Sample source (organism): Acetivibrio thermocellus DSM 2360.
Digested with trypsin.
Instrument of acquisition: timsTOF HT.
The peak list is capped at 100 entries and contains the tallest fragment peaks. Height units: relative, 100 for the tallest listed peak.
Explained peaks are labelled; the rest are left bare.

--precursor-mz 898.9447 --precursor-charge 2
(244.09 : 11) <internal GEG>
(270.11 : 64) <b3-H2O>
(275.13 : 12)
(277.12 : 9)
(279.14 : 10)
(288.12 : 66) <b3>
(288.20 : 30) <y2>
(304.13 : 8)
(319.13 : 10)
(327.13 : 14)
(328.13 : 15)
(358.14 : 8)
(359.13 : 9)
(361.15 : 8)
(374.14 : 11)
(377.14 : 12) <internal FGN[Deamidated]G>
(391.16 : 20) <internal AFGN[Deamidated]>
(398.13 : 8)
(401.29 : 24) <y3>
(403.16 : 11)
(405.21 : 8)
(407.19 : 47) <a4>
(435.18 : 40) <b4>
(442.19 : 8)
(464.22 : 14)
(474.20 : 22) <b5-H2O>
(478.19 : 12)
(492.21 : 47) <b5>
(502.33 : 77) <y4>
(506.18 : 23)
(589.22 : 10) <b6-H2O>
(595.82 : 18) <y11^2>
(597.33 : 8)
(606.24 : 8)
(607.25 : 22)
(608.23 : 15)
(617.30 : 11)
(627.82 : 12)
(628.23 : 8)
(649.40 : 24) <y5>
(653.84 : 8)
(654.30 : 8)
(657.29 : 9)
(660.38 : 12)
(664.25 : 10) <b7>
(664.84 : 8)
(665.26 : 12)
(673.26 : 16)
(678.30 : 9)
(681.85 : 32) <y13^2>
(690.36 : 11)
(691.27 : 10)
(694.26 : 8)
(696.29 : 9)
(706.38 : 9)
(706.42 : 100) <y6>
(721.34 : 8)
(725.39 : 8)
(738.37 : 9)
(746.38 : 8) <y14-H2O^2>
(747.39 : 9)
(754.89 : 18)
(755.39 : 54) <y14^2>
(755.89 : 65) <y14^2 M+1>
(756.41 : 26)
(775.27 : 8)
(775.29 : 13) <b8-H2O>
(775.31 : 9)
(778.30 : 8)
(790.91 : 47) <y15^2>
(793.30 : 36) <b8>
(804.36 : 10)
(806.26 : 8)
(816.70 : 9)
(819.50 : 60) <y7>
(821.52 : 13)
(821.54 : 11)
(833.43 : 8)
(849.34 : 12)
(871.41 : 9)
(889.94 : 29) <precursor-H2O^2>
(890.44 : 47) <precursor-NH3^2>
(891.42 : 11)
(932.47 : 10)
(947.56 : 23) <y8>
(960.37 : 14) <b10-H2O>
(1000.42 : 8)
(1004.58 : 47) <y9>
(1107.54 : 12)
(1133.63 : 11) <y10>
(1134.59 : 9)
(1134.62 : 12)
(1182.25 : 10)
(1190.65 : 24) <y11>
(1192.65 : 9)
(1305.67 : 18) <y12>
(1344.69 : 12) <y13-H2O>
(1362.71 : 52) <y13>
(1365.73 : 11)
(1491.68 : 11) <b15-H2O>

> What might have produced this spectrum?
DTAFGN[Deamidated]GEGQLGFTILR
Confidence: confident, 99%
Could also be: none

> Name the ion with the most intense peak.
Identity of m/z 706.42: y6 - the last 6 residues (GFTILR), charge 1+.

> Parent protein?
Carbohydrate binding family 6 (Cthe_3012, A3DJS9), residues 66 to 82.

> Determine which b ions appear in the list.
b3, b4, b5, b7 and b8.

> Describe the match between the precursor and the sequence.
The computed m/z is 898.9443; the error is therefore +0.4 ppm.